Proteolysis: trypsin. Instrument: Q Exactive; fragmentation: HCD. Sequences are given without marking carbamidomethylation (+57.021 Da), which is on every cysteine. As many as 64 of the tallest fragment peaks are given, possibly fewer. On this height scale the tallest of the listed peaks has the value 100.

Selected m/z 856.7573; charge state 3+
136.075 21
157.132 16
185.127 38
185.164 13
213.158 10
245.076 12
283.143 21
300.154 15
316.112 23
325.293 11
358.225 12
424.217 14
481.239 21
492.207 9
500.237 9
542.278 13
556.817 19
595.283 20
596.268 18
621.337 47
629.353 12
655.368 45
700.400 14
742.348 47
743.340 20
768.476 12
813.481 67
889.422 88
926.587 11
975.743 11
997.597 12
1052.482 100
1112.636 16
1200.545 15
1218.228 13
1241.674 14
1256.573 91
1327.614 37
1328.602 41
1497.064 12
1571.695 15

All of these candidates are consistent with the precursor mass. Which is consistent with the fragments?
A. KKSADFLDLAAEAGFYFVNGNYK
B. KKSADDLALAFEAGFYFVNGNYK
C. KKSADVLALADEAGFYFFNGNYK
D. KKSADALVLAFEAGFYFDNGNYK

Candidate C, KKSADVLALADEAGFYFFNGNYK. How many b and y ions does each candidate match? 3 for A, 3 for B, 16 for C and 6 for D.

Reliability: firm, 98%
Labelled peaks: 136.075 (immonium Y) | 157.132 (int LA-CO) | 185.127 (int LA) | 185.164 (int VL-CO) | 213.158 (int VL) | 245.076 (int DE) | 300.154 (int LAD) | 316.112 (int ADE) | 424.217 (y(3)) | 481.239 (y(4)) | 556.817 (b(11)++) | 595.283 (y(5)) | 621.337 (b(12)++) | 629.353 (b(6)) | 742.348 (y(6)) | 813.481 (b(8)) | 889.422 (y(7)) | 997.597 (b(10)) | 1052.482 (y(8)) | 1112.636 (b(11)) | 1241.674 (b(12)) | 1256.573 (y(10)) | 1327.614 (y(11)) | 1571.695 (y(13))